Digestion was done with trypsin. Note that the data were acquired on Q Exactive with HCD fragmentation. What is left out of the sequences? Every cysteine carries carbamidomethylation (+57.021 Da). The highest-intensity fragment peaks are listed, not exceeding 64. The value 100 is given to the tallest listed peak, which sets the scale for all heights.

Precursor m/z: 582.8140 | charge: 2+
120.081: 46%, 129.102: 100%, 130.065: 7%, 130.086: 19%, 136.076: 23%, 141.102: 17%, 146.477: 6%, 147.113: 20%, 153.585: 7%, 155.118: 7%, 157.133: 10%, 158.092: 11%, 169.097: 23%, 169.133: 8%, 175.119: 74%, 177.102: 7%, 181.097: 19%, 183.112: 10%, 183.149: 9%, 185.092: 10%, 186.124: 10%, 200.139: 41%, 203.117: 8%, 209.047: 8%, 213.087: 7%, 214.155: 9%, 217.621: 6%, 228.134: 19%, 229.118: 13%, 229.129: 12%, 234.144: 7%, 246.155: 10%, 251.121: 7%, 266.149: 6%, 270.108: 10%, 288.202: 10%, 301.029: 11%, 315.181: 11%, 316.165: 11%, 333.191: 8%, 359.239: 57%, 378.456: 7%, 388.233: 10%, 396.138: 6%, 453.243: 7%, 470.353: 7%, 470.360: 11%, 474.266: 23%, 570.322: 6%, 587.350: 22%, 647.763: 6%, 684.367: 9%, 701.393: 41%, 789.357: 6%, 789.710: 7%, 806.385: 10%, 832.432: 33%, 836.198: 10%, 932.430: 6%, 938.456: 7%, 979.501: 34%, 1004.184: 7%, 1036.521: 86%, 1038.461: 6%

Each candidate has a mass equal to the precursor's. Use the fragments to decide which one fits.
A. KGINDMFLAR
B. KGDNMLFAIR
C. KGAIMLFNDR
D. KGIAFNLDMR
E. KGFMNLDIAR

It is E, KGFMNLDIAR.

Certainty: 99%
Fragment matches:
ion	m/z
immonium F	120.08
y_1-NH3	158.09
b_2-NH3	169.10
y_1	175.12
b_2	186.12
internal NL-CO	200.14
internal NL	228.13
internal LD	229.12
y_2-NH3	229.13
y_2	246.16
b_3-H2O	315.18
b_3-NH3	316.17
b_3	333.19
y_3	359.24
y_4	474.27
y_5-NH3	570.32
y_5	587.35
y_6-NH3	684.37
y_6	701.39
b_7-NH3	789.36
b_7	806.39
y_7	832.43
y_8	979.50
y_9	1036.52